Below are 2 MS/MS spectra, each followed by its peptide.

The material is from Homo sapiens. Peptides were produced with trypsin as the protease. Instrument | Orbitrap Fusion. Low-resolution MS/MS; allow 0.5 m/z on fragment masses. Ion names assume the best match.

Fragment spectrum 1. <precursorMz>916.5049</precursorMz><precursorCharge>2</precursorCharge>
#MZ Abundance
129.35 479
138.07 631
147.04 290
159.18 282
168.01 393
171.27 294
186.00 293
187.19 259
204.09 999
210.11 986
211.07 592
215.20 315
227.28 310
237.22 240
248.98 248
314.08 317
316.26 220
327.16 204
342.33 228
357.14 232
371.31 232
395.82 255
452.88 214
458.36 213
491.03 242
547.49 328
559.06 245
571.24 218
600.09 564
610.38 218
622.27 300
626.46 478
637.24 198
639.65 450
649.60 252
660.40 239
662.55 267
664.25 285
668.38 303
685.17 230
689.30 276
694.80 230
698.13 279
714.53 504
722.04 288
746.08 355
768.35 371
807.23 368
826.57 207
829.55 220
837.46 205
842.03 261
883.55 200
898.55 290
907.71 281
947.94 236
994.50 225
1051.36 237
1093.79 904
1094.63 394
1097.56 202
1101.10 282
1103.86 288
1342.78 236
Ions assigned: {"y8": 826.57, "y11": 1093.79, "y11^2+": 547.49, "y13^2+": 668.38, "y15^2+": 768.35, "b6": 626.46, "b17^2+": 829.55, "p-H2O^2+": 907.71, "y11 iso1": 1094.63}
Peptide: APQTVELPAVAGHTLTAR
Est. probability: 90%
Could also be: none
Chemical formula: C80H134N24O25
Bond coverage: 6 of 17
Protein: Multiple epidermal growth factor-like domains protein 8 (MEGF8, Q7Z7M0)
Residues whose order the peaks leave open: A1-Q3, T4-V5, P8-V10, A11-A17

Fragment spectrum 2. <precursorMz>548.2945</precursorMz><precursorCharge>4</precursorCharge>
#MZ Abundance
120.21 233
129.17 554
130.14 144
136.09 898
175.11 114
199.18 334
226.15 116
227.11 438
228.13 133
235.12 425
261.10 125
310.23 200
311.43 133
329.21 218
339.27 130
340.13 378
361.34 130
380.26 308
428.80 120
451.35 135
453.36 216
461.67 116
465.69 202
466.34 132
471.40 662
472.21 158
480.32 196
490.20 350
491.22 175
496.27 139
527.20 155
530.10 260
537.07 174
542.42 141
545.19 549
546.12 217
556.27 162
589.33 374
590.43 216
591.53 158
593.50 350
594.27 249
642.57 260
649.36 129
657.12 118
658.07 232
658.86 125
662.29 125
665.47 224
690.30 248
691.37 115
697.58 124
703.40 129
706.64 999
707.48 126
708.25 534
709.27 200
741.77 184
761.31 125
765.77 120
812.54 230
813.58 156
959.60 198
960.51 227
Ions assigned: {"y2": 310.23, "y3": 466.34, "y5": 665.47, "y6": 812.54, "y7": 959.60, "y7^2+": 480.32, "y8^2+": 537.07, "y9^2+": 593.50, "y10^2+": 658.07, "y11^2+": 706.64, "y11^3+": 471.40, "y12^2+": 741.77, "b2": 235.12, "b4": 545.19, "b5": 708.25, "y1-H2O": 129.17, "b4-H2O": 527.20, "b6-H2O": 761.31, "b5-H2O or b11^2+": 690.30, "imm F": 120.21, "imm Y": 136.09, "b4 iso1": 546.12, "b5 iso1": 709.27, "y6 iso1": 813.58}
Peptide: HPYFYAPELLFFAKRYK
Est. probability: 99%
Could also be: none
Chemical formula: C111H152N24O23
Bond coverage: 12 of 16
Protein: Albumin (ALB, P02768)
Residues whose order the peaks leave open: H1-P2, Y3-F4, A13-K14, Y16-K17